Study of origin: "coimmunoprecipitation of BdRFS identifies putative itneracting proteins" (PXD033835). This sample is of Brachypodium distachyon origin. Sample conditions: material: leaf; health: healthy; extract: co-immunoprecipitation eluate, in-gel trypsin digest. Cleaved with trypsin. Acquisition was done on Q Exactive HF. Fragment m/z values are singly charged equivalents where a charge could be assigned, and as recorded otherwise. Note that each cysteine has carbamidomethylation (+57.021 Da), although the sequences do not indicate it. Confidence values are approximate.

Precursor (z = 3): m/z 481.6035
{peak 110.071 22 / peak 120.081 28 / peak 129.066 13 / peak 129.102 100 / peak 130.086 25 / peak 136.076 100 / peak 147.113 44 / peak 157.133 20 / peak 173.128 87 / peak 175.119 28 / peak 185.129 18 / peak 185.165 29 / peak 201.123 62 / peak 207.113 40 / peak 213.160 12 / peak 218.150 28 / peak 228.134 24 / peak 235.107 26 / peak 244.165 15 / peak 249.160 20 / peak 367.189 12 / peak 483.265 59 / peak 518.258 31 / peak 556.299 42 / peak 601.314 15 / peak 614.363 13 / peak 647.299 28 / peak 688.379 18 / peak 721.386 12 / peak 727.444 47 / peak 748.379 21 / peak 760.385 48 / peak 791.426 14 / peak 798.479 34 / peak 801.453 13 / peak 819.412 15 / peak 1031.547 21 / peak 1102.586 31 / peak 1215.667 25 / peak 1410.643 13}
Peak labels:
* 129.066 = b2
* 129.102 = y1-H2O
* 130.086 = y1-NH3
* 147.113 = y1
* 228.134 = b3
* 688.379 = y6
* 801.453 = y7
* 1031.547 = y9
* 1102.586 = y10
* 1215.667 = y11
Likeliest peptide: GAVLATELKNNANK [high, 98%]
Modifications: none
Molecular formula: C61H107N19O21
Mass error: -0.2 ppm
Matched intensity: 25%
Cleavages seen: 7 of 13
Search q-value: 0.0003
From protein: Eukaryotic translation initiation factor 3 subunit D (LOC100829584, I1HGC4)
Neutral mass: 1441.789 Da
Order not fixed by the main ion series: G1-A2, T6-E7, K9-N13